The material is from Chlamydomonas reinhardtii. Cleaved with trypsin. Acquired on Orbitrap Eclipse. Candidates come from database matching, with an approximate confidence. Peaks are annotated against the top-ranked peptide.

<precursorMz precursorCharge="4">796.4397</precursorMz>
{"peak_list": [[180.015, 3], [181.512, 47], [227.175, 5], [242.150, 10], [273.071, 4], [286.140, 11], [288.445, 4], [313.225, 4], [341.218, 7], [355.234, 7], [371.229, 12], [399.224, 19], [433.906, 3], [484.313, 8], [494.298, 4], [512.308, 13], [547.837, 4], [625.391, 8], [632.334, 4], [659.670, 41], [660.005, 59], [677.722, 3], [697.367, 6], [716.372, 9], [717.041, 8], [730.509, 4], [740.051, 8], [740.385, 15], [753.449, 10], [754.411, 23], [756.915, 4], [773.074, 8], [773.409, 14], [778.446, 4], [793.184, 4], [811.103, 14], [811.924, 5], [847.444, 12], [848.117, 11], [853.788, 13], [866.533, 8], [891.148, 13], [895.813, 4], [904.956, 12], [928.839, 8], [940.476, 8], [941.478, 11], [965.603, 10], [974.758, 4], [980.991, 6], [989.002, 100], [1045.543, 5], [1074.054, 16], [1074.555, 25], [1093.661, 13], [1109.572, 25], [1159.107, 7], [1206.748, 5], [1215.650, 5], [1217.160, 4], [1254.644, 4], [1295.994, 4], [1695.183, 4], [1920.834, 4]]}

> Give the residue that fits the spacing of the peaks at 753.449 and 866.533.
Spacing 113.084 -> leucine or isoleucine (L/I), residue mass 113.084.

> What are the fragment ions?
internal LL = 227.18; internal LQ = 242.15; b3+ = 286.14; internal QLV = 341.22; internal LLQ = 355.23; a4+ = 371.23; b4+ = 399.22; a5+ = 484.31; b5-H2O+ = 494.30; b5+ = 512.31; b6+ = 625.39; y5+ = 632.33; y18+++ = 659.67; y18+++ isotope = 660.01; y19+++ = 697.37; y20+++ = 716.37; y21+++ = 740.05; y21+++ isotope = 740.39; b7+ = 753.45; y13++ = 754.41; y22+++ = 773.07; y22+++ isotope = 773.41; y14++ = 811.92; y15++ = 847.44; b8+ = 866.53; y25+++ = 891.15; y16++ = 904.96; y26+++ = 928.84; y17++ = 940.48; b9+ = 965.60; y18++ = 989.00; y19++ = 1045.54; y20++ = 1074.05; y20++ isotope = 1074.56; b11+ = 1093.66; y21++ = 1109.57; y22++ = 1159.11; b12+ = 1206.75; y23++ = 1215.65

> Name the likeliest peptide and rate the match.
LGDLLLQLVAGLPADADVRPHMAAISEQLR
How sure: almost certain